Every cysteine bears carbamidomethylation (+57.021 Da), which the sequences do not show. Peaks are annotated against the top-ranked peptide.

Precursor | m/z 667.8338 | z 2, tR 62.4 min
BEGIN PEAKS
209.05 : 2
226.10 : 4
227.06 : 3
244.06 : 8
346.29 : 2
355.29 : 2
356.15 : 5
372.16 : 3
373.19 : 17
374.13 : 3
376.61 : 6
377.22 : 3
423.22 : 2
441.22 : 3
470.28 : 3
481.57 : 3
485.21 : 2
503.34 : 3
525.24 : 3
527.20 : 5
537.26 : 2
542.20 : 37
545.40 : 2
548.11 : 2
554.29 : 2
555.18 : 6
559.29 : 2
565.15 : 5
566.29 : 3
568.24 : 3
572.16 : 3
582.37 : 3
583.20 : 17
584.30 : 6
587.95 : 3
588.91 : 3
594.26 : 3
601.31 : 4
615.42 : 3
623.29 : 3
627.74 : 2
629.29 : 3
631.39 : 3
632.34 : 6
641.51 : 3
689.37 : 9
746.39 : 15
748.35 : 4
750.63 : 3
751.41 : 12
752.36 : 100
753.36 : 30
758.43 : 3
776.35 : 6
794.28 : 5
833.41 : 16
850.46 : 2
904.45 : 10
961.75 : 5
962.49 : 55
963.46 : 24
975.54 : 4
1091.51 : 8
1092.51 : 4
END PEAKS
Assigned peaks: 527.20 y4, 752.36 y6 +PQ, 962.49 y8 +PI, 1091.51 y9 +E, 244.06 b2 +DQ, 373.19 b3 +E, 470.28 b4 +P, 583.20 b5 +I, 226.10 b2-18, 356.15 b3-17, 565.15 b5-18, 904.45 b8-18, 374.13 b3 M+1, 584.30 b5 M+1, 753.36 y6 M+1, 963.46 y8 M+1, 1092.51 y9 M+1
Candidate peptides:
- DQEPIPQNIDR(+10) | 99%
Mods: a heavy SILAC label on R11; Theoretical neutral mass: 1333.6502 Da; Share of listed intensity explained: 58%; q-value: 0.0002; From protein: Microtubule-actin cross-linking factor 1, isoforms 6/7 (MACF1, O94854); Species: Homo sapiens; Neutral mass: 1333.653 Da

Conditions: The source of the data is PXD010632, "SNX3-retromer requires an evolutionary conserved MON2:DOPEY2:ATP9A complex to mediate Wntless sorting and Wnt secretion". Species of origin: Homo sapiens. Sample details: strain: RPE-1; material: cell lysate; extract: GFP nanotrap immunoprecipitation; silac channels: GFP (light), GFP-SNX3 (medium), GFP-SNX12 (heavy). Cleavage enzyme: trypsin. The measurements used LTQ Orbitrap Velos as the mass spectrometer and CID for fragmentation. Low-resolution MS/MS; allow 0.5 m/z on fragment masses.